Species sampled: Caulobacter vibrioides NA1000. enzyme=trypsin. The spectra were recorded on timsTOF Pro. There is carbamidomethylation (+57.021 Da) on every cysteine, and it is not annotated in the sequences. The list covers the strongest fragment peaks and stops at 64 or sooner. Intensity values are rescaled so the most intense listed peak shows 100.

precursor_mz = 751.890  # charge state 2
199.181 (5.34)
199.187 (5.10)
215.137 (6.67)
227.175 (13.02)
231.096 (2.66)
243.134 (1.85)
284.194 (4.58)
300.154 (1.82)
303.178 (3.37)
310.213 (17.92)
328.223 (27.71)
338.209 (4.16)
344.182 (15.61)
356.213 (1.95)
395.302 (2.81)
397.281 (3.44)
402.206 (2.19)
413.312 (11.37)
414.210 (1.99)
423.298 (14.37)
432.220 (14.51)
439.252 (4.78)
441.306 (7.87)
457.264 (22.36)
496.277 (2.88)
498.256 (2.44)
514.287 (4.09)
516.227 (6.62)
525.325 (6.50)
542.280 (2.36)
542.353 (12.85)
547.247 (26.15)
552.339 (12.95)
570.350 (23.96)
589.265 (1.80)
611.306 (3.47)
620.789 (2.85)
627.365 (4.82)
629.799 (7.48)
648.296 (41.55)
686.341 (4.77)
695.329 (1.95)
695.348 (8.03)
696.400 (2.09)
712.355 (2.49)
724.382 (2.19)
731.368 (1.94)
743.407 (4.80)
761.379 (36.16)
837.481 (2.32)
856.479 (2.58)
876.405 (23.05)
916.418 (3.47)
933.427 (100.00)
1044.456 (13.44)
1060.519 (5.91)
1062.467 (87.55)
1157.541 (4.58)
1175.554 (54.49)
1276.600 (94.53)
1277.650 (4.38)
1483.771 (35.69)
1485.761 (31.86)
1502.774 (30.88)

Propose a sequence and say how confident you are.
{"IITLEGDLTDEQR": "99%"}

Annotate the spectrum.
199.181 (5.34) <a2>
199.187 (5.10) <?>
215.137 (6.67) <internal IT>
227.175 (13.02) <b2>
231.096 (2.66) <?>
243.134 (1.85) <internal LE>
284.194 (4.58) <?>
300.154 (1.82) <internal LEG>
303.178 (3.37) <y2>
310.213 (17.92) <b3-H2O>
328.223 (27.71) <b3>
338.209 (4.16) <?>
344.182 (15.61) <internal TLE>
356.213 (1.95) <?>
395.302 (2.81) <?>
397.281 (3.44) <?>
402.206 (2.19) <?>
413.312 (11.37) <a4>
414.210 (1.99) <y3-H2O>
423.298 (14.37) <b4-H2O>
432.220 (14.51) <y3>
439.252 (4.78) <?>
441.306 (7.87) <b4>
457.264 (22.36) <internal ITLE>
496.277 (2.88) <?>
498.256 (2.44) <?>
514.287 (4.09) <?>
516.227 (6.62) <?>
525.325 (6.50) <?>
542.280 (2.36) <?>
542.353 (12.85) <a5>
547.247 (26.15) <y4>
552.339 (12.95) <b5-H2O>
570.350 (23.96) <b5>
589.265 (1.80) <?>
611.306 (3.47) <?>
620.789 (2.85) <?>
627.365 (4.82) <b6>
629.799 (7.48) <y11-H2O++>
648.296 (41.55) <y5>
686.341 (4.77) <y12-H2O++>
695.329 (1.95) <?>
695.348 (8.03) <y12++>
696.400 (2.09) <?>
712.355 (2.49) <?>
724.382 (2.19) <b7-H2O>
731.368 (1.94) <?>
743.407 (4.80) <?>
761.379 (36.16) <y6>
837.481 (2.32) <?>
856.479 (2.58) <?>
876.405 (23.05) <y7>
916.418 (3.47) <?>
933.427 (100.00) <y8>
1044.456 (13.44) <y9-H2O>
1060.519 (5.91) <?>
1062.467 (87.55) <y9>
1157.541 (4.58) <y10-H2O>
1175.554 (54.49) <y10>
1276.600 (94.53) <y11>
1277.650 (4.38) <?>
1483.771 (35.69) <?>
1485.761 (31.86) <?>
1502.774 (30.88) <prec>

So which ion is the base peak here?
You are looking at y8 at m/z 933.427, which corresponds to the last 8 residues (GDLTDEQR), charge 1+.